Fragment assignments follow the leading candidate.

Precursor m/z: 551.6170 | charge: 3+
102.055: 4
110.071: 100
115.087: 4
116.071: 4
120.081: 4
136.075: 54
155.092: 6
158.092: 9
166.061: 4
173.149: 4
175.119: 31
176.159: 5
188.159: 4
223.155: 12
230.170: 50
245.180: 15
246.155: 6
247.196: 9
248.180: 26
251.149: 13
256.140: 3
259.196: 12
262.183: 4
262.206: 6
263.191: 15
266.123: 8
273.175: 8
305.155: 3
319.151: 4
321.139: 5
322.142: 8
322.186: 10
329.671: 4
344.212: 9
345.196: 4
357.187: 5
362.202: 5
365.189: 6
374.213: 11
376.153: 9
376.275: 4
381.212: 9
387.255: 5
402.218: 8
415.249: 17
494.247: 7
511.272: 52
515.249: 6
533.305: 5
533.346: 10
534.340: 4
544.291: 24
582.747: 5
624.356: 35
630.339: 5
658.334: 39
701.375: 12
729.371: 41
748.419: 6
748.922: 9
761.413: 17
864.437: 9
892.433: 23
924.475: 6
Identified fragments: 110.07 = immonium H, 136.08 = immonium Y, 511.27 = y4, 230.17 = cleaved tag, 729.37 = b5, 658.33 = b4, 624.36 = y5, 175.12 = y1, 544.29 = b3, 892.43 = b6, 415.25 = b2, 761.41 = y6, 251.15 = internal-HI, 701.38 = a5, 223.16 = internal-HI-CO, 374.21 = y3, 864.44 = a6, 344.21 = b1, 381.21 = y6++, 158.09 = y1-NH3, 266.12 = internal-HQ, 494.25 = y4-NH3, 515.25 = b7++, 924.48 = y7, 246.16 = y2, 630.34 = a4, 387.26 = a2, 357.19 = y3-NH3, 102.06 = immonium E, 256.14 = y4++
Best hit: (+229.16)-NAENAYHIHQAR
How sure: confident, 99%
Mods: a TMT 6/10/11-plex tag on the N-terminus; Chemical formula: C68[13C]4H110N23[15N]O21; Matched intensity: 72%; Cleavages seen: 11 of 11; Species: Mus musculus; Precursor neutral mass: 1651.829 Da; Order not fixed by the main ion series: none

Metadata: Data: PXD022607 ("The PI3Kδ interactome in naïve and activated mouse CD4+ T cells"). Species: Mus musculus. Sample conditions: material: CD4+ T cell blasts; extract: streptavidin affinity purification; mixed: p110δ-AviTag vs control pull-down, unstimulated vs TCR-stimulated. Proteins were digested with trypsin. Tandem mass spectra were obtained on Q Exactive Plus by means of HCD fragmentation.